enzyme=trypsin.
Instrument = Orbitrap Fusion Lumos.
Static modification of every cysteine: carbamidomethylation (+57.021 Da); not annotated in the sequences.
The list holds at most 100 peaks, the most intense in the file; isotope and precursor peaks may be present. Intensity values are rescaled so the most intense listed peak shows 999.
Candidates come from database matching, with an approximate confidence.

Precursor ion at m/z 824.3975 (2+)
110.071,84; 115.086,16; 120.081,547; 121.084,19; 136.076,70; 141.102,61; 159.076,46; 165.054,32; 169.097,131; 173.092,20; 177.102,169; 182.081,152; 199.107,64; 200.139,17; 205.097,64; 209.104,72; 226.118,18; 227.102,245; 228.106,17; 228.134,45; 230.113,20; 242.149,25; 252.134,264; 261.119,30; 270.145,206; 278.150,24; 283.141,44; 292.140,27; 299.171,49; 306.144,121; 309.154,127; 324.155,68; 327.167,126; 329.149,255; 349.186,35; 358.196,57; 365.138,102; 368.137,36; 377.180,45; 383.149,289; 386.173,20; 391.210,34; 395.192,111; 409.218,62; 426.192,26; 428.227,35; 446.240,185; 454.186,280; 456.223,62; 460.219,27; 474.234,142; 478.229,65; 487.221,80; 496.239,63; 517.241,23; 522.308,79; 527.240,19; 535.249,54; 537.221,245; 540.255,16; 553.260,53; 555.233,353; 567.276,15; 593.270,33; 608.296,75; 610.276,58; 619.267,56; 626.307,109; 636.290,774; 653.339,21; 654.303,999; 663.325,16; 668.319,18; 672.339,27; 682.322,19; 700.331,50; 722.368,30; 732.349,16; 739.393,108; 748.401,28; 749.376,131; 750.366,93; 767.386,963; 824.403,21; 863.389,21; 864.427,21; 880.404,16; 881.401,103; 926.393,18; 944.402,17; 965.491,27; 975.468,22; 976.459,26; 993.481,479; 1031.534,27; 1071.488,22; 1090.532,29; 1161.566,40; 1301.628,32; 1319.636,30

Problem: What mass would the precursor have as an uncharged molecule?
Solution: 1646.780 Da, found by subtracting 1.00728 from the m/z and multiplying the difference by 2.

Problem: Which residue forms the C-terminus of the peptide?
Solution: Tyrosine [Y].

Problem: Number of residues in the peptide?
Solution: Length: 15 residues.

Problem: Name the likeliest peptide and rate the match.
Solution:
1) NMHATVIPEPATGFY, very high

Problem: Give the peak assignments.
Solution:
110.071: immonium H
120.081: immonium F
121.084: immonium F 13C
136.076: immonium Y
141.102: int(PA-CO)
159.076: int(TG)
169.097: int(PA)
173.092: int(AT)
177.102: int(GF-CO)
182.081: y1
199.107: int(PE-CO)
205.097: int(GF)
209.104: int(HA)
227.102: int(PE)
228.106: int(PE) 13C
230.113: int(ATG)
252.134: int(PAT-H2O)
270.145: int(PAT)
306.144: int(TGF)
324.155: int(PEP)
327.167: int(PATG)
329.149: y2
365.138: b3-H2O
377.180: int(ATGF)
383.149: b3
386.173: y3
395.192: int(PEPA)
409.218: int(HATV)
426.192: a4
454.186: b4
474.234: int(PATGF)
487.221: y4
496.239: int(PEPAT)
527.240: a5
537.221: b5-H2O
553.260: int(PEPATG)
555.233: b5
626.307: a6
636.290: b6-H2O
654.303: b6
739.393: a7
749.376: b7-H2O
767.386: b7
863.389: y8-H2O
881.401: y8
965.491: a9
975.468: b9-H2O
976.459: b9-NH3
993.481: b9
1090.532: b10
1161.566: b11
1301.628: b13-H2O
1319.636: b13

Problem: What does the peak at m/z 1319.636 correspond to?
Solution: The peak at m/z 1319.636 is b13: the first 13 residues (NMHATVIPEPATG), charge 1+.